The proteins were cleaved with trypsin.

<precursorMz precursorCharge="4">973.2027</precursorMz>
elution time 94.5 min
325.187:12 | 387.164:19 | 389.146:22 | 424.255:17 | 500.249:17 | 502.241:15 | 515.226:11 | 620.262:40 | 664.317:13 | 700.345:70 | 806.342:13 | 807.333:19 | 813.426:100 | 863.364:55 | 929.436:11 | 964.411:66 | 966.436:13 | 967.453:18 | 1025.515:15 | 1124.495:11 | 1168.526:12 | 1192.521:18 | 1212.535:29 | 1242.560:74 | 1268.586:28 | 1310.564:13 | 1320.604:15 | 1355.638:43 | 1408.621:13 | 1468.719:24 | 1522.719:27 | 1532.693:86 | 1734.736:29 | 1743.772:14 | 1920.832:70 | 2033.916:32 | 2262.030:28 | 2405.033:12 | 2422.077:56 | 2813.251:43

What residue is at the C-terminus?
Arginine, written R.

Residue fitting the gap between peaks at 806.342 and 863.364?
With a residue mass of 57.021, glycine (G) matches the gap of 57.022.

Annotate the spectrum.
y5 620.262, y6 +W 806.342, y7 +G 863.364, y8 +T 964.411, y10 +DI 1192.521, y11 +K 1320.604, y13 +PD 1532.693, y15 +SD 1734.736, y16 +W 1920.832, y17 +L 2033.916, y19 +DL 2262.030, y20 +C[+57.0215] 2422.077, y30+++ 1168.526, b6 700.345, b7 +I 813.426, b9 +PD 1025.515, b11 +C[+57.0215]G 1242.560, b12 +L 1355.638, b13 +L 1468.719, b15 +C[+57.0215]D 1743.772, y3-NH3 387.164, y4-H2O 515.226, y20-NH3 2405.033, internal LC[+57.0215]D 389.146

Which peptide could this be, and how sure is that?
VMRPTDIPDC[+57.0215]GLLC[+57.0215]DLLWSDPDKDITGWSENDR
Certainty: secure, 99%
Alternative assignments: none close
Likely interfering peptide: NPIVIVDAFAVWC[+57.0215]GPC[+57.0215]K, 2+, precursor 973.48. Ions: b3 325.187, b4 424.255, y9 1124.495, y11 1310.564, y13 1522.719